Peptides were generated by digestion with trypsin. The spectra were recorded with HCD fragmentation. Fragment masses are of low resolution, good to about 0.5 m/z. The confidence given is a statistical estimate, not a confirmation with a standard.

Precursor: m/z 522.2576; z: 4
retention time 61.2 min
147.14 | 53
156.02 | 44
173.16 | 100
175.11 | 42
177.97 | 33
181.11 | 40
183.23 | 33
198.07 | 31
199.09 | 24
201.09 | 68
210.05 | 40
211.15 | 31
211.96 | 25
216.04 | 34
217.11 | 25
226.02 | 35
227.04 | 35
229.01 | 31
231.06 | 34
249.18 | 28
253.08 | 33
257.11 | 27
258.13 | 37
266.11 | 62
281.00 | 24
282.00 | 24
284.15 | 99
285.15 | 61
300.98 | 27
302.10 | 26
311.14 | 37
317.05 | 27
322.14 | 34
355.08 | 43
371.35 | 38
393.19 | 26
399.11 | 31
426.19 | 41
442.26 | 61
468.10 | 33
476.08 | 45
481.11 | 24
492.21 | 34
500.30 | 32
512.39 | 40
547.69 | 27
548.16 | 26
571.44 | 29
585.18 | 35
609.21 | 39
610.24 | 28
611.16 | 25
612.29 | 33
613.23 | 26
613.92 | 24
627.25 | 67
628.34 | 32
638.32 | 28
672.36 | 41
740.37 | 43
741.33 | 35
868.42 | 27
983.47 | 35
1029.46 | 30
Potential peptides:
1. TRHPEMLLRPENC[Carbamidomethyl]PAQH, probability 99%
Mods: carbamidomethylation on C13
Chemical formula: C87H140N30O26S2
Monoisotopic mass: 2084.9996 Da
Backbone bonds with an ion: 8 of 16
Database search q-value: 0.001
Neutral mass: 2085.001 Da
Order not shown by the fragments: T1-R2, M6-N12, C13-P14
Interpreted peaks:
156.02: y1
284.15: y2
355.08: y3
612.29: y5
258.13: b2
198.07: b3++
492.21: b4
311.14: b5++
266.11: y2-H2O